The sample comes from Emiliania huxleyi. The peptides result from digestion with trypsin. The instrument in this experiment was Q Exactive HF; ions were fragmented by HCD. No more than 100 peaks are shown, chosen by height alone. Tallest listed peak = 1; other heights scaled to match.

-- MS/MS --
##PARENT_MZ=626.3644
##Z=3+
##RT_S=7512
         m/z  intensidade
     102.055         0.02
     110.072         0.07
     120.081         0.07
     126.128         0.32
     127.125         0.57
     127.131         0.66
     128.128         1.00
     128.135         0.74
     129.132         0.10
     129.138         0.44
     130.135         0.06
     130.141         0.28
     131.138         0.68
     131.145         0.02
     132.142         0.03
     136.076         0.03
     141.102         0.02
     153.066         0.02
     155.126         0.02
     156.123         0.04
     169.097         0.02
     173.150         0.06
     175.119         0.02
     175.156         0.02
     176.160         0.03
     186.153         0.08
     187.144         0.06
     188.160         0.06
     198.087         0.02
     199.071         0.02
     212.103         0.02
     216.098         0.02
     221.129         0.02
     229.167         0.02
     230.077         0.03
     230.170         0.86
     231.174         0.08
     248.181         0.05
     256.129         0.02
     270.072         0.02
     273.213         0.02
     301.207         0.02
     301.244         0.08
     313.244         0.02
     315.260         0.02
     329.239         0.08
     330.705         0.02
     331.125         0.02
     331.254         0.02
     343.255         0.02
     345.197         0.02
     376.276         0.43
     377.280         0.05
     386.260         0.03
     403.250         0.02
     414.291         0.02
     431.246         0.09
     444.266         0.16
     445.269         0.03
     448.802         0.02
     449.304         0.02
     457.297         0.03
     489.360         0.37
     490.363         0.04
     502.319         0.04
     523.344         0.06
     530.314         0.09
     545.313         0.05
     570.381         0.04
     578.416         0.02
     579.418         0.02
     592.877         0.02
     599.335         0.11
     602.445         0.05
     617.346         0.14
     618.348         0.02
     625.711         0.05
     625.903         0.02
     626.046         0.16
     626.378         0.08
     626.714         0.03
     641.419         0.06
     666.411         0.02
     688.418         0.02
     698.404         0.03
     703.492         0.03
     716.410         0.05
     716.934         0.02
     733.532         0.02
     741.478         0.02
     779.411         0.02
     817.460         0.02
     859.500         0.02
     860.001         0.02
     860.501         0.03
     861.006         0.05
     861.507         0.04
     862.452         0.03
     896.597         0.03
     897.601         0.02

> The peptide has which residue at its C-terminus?
Lysine, symbol K.

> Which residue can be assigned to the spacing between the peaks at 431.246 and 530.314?
Difference 99.068, in line with valine (V) (residue mass 99.068).

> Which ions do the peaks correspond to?
376.28: y1
489.36: y2
602.45: y3
703.49: y4
431.25: b3
530.31: b4
617.35: b5
716.41: b6
817.46: b7
599.34: b5-H2O
698.40: b6-H2O
403.25: a3
502.32: a4
688.42: a6
331.13: internal-TND
230.17: whole tag
126.13: reporter ion
127.13: reporter ion
127.13: reporter ion
128.13: reporter ion
128.14: reporter ion
129.13: reporter ion
129.14: reporter ion
130.14: reporter ion
130.14: reporter ion
131.14: reporter ion
131.15: reporter ion
132.14: reporter ion iso1
231.17: whole tag iso1
377.28: y1 iso1
490.36: y2 iso1
618.35: b5 iso1

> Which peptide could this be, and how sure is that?
[TMT6plex]-GGSVSVTNDGATILK[TMT6plex]
Confidence in the match: 99%

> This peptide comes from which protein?
CCT-beta (EMIHUDRAFT_455478, R1FH50), residues 58 to 72; the same sequence is also encoded elsewhere (other genes: 1).

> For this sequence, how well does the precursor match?
Error +2.3 ppm vs. calculated m/z 626.3630.